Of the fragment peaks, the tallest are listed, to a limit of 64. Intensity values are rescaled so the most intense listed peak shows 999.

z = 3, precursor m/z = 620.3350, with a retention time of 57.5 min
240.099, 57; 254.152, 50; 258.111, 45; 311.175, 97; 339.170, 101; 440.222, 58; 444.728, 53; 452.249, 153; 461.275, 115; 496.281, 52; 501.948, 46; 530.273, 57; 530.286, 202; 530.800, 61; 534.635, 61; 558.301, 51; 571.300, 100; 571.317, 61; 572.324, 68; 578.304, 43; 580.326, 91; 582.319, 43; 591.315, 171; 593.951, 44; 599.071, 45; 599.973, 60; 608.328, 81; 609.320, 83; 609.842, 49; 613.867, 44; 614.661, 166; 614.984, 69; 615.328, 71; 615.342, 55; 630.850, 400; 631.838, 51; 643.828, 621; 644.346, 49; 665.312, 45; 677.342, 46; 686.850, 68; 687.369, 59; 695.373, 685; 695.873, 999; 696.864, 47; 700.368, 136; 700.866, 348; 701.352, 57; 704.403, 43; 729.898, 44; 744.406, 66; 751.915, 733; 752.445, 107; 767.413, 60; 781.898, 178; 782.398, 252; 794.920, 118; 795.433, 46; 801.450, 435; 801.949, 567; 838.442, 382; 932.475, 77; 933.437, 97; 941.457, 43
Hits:
1. EQVLETVKNNIEW[Oxidation]LK (prob. 70%)
Observed mass: 1857.983 Da
Identified fragments: y4 at 591.315, y5 at 704.403, y7 at 932.475, y8²⁺ at 530.800, y9²⁺ at 580.326, y10²⁺ at 630.850, y11²⁺ at 695.373, y12²⁺ at 751.915, y13²⁺ at 801.450, y13³⁺ at 534.635, b2 at 258.111, b10²⁺ at 578.304, y5-NH3 at 687.369, y9-H2O²⁺ at 571.317, b2-H2O at 240.099, b3-H2O at 339.170, b4-H2O at 452.249, b7-NH3 at 782.398, prec-NH3³⁺ at 614.661, y11²⁺ 13C at 695.873, y13²⁺ 13C at 801.949

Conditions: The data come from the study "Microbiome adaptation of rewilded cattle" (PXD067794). The sample analysed here came from Bos taurus. The study examines the gut microbiome of a herd of rewilded cattle foraging on forest plants, grasses and seaweeds, using metagenomics, metaproteomics and plant DNA sequencing. Faecal samples from one collection period were analysed by metaproteomics to see which forages are digested and how microbial functions look. Conditions of this sample: material: feces; setting: rewilded free-ranging herd, forest and coastal foraging; extract: microbial cell protein, in-gel tryptic digest. Protein cleavage by trypsin. Spectra were acquired on timsTOF Pro.